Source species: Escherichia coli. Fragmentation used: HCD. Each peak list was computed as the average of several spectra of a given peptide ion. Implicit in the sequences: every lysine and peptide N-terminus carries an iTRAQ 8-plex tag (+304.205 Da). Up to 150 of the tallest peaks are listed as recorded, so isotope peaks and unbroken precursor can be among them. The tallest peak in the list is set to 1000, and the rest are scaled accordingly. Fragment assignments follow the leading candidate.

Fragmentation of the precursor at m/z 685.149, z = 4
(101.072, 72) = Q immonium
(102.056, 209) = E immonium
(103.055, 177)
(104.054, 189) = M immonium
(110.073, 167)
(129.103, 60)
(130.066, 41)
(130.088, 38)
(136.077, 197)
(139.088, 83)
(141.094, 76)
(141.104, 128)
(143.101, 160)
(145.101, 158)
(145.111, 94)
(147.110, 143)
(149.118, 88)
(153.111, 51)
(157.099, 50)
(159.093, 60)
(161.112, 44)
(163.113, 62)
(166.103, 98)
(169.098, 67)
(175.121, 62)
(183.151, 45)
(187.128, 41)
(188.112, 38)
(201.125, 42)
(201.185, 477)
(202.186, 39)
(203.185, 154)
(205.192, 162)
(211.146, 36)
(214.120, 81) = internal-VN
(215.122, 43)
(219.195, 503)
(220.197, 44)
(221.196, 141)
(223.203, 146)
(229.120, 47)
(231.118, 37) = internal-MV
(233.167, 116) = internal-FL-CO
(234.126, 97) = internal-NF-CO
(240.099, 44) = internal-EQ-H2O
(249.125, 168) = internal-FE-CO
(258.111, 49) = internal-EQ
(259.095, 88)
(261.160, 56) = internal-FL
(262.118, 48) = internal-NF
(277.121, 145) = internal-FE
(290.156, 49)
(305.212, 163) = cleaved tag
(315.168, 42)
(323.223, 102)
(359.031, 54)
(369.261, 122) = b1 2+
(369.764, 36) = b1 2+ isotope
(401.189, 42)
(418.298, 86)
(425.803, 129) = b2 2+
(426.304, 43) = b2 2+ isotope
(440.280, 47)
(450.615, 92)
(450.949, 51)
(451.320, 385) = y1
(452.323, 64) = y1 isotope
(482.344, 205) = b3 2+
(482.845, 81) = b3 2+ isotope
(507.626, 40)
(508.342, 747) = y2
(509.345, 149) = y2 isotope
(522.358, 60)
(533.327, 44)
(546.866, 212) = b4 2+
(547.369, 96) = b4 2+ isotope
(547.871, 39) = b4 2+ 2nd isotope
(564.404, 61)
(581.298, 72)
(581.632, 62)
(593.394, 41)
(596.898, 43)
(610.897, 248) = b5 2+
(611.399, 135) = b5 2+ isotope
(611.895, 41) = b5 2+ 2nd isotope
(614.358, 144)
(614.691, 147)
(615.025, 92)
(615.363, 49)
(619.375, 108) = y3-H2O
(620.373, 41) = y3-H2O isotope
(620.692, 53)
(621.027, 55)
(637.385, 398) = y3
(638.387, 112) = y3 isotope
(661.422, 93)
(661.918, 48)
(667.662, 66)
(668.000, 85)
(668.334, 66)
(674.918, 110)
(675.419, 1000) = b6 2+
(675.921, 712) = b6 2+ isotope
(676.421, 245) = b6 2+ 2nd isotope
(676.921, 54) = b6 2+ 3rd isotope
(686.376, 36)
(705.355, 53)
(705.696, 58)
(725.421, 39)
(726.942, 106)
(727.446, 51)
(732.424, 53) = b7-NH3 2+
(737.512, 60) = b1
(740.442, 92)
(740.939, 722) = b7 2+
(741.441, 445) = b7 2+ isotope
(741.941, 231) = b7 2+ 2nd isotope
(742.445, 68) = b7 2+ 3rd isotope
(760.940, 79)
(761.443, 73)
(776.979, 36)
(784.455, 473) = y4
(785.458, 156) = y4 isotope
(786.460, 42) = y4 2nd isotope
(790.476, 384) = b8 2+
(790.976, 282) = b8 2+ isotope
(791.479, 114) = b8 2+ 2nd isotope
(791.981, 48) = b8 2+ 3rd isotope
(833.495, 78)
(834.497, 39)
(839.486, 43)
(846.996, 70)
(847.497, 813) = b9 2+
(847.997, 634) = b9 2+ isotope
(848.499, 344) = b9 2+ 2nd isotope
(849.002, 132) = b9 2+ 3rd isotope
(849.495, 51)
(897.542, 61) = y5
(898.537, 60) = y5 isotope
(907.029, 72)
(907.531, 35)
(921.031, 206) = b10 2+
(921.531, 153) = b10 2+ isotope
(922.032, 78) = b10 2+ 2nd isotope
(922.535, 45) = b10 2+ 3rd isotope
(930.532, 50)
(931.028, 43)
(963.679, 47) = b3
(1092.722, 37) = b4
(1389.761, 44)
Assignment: KLLEQEMVNFLFEGK (prob. 99%)
PTMs: only the fixed ones | Molecular formula: C105[13C]21H205N28[15N]3O33S | Share of listed intensity explained: 63% | Backbone bonds with an ion: 14 of 14